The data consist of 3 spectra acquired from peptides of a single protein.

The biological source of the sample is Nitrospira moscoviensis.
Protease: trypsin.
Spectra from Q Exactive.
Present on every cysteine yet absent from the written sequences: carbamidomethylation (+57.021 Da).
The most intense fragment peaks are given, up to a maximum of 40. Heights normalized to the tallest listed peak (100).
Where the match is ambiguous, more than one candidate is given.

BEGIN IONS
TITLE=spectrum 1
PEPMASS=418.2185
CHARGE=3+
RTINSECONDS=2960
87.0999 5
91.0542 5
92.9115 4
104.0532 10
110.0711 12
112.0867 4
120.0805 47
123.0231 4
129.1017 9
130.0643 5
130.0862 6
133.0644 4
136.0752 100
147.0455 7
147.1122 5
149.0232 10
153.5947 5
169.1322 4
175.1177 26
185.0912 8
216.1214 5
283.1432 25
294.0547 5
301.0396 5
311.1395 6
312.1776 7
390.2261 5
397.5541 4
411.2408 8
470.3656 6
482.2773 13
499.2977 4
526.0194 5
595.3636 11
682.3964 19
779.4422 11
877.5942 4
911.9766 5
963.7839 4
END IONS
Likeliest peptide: YFYPSLAVHR (99%)
Fragment ions:
- immonium H, 110.0711
- immonium R-NH3, 112.0867
- immonium F, 120.0805
- immonium Y, 136.0752
- y1+, 175.1177
- internal-PS, 185.0912
- a2+, 283.1432
- b2+, 311.1395
- y2+, 312.1776
- y7++, 390.2261
- y3+, 411.2408
- y4+, 482.2773
- y5+, 595.3636
- y6+, 682.3964
- y7+, 779.4422

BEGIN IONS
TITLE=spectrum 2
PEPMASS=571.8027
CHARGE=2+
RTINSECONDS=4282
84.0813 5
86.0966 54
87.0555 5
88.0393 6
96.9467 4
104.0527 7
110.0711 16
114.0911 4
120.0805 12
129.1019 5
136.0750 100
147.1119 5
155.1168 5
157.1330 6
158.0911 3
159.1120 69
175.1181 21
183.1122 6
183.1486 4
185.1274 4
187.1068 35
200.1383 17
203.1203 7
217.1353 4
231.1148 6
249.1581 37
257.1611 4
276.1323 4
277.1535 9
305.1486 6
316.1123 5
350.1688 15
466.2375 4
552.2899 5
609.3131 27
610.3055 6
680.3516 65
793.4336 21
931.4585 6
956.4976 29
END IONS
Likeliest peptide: SVYIAGFMVR (99%)
Fragment ions:
- immonium L/I, 86.0966
- immonium M, 104.0527
- immonium F, 120.0805
- immonium Y, 136.0750
- internal-IA-CO, 157.1330
- y1-NH3+, 158.0911
- a2+, 159.1120
- y1+, 175.1181
- internal-IA, 185.1274
- b2+, 187.1068
- internal-MV-CO, 203.1203
- internal-MV, 231.1148
- internal-YI-CO, 249.1581
- y2-NH3+, 257.1611
- internal-AGF, 276.1323
- internal-YI, 277.1535
- b3+, 350.1688
- y4+, 552.2899
- y5+, 609.3131
- y6+, 680.3516
- y7+, 793.4336
- y8+, 956.4976

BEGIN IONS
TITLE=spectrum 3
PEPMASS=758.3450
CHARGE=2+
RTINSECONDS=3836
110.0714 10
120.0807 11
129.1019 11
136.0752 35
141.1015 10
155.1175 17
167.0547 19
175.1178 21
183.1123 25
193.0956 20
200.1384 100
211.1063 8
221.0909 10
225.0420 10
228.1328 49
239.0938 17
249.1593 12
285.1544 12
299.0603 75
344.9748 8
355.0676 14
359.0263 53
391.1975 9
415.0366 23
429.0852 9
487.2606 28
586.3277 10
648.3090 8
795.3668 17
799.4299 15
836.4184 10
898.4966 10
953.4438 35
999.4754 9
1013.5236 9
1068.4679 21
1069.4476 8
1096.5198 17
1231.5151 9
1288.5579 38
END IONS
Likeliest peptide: NIGYDGTFCELAR (99%)
Fragment ions:
- immonium F, 120.0807
- immonium Y, 136.0752
- y1+, 175.1178
- internal-GY-CO, 193.0956
- a2+, 200.1384
- b2-NH3+, 211.1063
- internal-GY, 221.0909
- b2+, 228.1328
- b3+, 285.1544
- y5+, 648.3090
- y8+, 953.4438
- y9+, 1068.4679
- y11+, 1288.5579

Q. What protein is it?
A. Glycosyltransferase 2-like domain-containing protein (NITMOv2_3506, A0A0K2GG16).

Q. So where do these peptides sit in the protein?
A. NIGYDGTFCELAR (73-85), SVYIAGFMVR (161-170), YFYPSLAVHR (275-284).

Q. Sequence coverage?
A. 33 of 341 amino acid residues (10%).